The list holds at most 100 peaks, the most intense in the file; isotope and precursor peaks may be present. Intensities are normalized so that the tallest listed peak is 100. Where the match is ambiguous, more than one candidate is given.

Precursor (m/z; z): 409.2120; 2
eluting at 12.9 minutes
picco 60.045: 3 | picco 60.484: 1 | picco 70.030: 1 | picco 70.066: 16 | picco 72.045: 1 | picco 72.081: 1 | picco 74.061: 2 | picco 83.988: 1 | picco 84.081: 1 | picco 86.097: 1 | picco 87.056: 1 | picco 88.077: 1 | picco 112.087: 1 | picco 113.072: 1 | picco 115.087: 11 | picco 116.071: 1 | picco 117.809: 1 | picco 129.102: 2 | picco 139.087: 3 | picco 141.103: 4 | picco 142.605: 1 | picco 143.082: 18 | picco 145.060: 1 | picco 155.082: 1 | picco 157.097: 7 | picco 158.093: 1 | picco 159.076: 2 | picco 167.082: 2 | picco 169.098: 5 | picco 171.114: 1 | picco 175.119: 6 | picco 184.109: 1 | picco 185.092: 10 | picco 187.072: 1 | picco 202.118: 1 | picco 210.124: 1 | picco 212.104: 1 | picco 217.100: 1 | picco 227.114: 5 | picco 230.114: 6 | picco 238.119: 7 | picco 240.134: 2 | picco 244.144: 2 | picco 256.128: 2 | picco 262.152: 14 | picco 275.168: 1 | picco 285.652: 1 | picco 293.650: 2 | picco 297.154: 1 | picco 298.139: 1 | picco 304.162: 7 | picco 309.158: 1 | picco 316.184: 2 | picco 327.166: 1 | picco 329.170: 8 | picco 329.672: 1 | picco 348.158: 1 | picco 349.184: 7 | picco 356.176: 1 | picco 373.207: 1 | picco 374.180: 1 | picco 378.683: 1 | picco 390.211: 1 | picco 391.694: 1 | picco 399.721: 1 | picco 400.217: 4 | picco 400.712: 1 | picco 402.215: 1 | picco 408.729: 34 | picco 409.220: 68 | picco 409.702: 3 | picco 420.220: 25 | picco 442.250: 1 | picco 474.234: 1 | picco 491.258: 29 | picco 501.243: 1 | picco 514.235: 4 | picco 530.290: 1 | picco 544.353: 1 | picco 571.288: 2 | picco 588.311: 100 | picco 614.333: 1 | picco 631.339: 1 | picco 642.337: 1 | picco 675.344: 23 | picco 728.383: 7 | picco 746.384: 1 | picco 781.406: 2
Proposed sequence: AASPAASSR
Estimated confidence: 0.99
PTMs: none | Formula: C32H56N12O13 | Calculated mass: 816.4090 Da | Precursor mass error: +0.6 ppm | Organism: Homo sapiens | Stretches of unproven order: none
Fragment annotation: imm(S) (60.045) | imm(P) (70.066) | imm(R-NH3) (112.087) | a2 (115.087) | int PA-CO (141.103) | b2 (143.082) | int SP-CO (157.097) | y1-NH3 (158.093) | int AS (159.076) | int SP-H2O (167.082) | int PA (169.098) | y1 (175.119) | int SP (185.092) | a3 (202.118) | b3-H2O (212.104) | b3 (230.114) | int ASP-H2O (238.119) | int PAA (240.134) | y2-H2O (244.144) | int ASP (256.128) | y2 (262.152) | y6-H2O++ (285.652) | b4-H2O (309.158) | b4 (327.166) | y7-H2O++ (329.170) | y7-H2O++ 13C (329.672) | y3 (349.184) | y4 (420.220) | y5-NH3 (474.234) | y5 (491.258) | y6-NH3 (571.288) | y6 (588.311) | y7 (675.344) | y8 (746.384)

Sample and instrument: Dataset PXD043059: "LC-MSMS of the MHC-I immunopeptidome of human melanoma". Species sampled: Homo sapiens. Experimental condition: extract: MHC class I immunoprecipitated peptides. Note that the peptides were measured with no protease digestion. Spectra were acquired on orbitrap.